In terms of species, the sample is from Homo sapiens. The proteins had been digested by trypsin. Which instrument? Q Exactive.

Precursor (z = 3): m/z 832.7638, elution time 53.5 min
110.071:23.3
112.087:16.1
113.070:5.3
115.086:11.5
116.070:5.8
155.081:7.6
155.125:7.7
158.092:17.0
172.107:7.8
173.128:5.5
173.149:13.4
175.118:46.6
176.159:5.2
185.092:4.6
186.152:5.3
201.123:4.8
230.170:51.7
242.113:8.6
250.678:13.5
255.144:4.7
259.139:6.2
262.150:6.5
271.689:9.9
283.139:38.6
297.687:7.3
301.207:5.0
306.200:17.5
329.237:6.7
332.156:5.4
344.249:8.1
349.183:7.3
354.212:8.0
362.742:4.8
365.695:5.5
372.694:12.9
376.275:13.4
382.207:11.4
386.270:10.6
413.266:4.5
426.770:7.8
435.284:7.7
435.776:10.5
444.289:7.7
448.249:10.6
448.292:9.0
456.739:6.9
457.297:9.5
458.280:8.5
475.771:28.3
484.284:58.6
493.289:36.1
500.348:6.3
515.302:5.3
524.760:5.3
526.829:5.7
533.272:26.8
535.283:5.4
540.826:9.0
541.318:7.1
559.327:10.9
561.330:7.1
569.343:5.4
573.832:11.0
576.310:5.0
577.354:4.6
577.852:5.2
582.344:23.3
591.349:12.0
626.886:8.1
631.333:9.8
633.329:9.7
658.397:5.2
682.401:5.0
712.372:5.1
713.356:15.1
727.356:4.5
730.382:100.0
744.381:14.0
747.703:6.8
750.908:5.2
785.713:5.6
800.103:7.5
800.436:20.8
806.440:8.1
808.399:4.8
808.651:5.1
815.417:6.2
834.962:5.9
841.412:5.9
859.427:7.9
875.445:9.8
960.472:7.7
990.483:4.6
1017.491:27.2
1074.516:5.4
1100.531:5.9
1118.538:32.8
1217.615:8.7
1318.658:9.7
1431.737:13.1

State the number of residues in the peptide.
20 amino acid residues.

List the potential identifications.
(tmt)-RRS(ph)IQDLTVTGTEPGQVSSR
Probability correct: 99%
Could also be: nothing close

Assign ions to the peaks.
imm(R-NH3) at 112.09; internal PG at 155.08; y1-NH3 at 158.09; internal TV-CO at 173.13; y1 at 175.12; internal TV at 201.12; tag ion at 230.17; y2 at 262.15; b2++ at 271.69; internal PGQ at 283.14; b3-H3PO4++ at 306.20; y3-NH3 at 332.16; y3 at 349.18; b4-H3PO4++ at 362.74; y7++ at 365.70; internal PGQV at 382.21; b1 at 386.27; b5-H3PO4++ at 426.77; y4 at 448.25; b6-H3PO4++ at 484.28; b6-NH3++ at 524.76; b6++ at 533.27; b7-H3PO4++ at 540.83; y5 at 576.31; b8-H3PO4++ at 591.35; b8-H2O++ at 631.33; y6 at 633.33; y7-H2O at 712.37; y7-NH3 at 713.36; y7 at 730.38; parent-H3PO4+++ at 800.10; parent-H3PO4+++ isotope at 800.44; b13-H3PO4++ at 834.96; y8-H2O at 841.41; y8 at 859.43; b13-NH3++ at 875.45; y9 at 960.47; y10 at 1017.49; y11-H2O at 1100.53; y11 at 1118.54; y12 at 1217.62; y13 at 1318.66; y14 at 1431.74

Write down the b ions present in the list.
b1, b2 and b6.

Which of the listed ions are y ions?
y1, y2, y3, y4, y5, y6, y7, y8, y9, y10, y11, y12, y13 and y14.

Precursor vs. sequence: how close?
Using the theoretical m/z of 832.7638, one obtains an error of 0.0 ppm.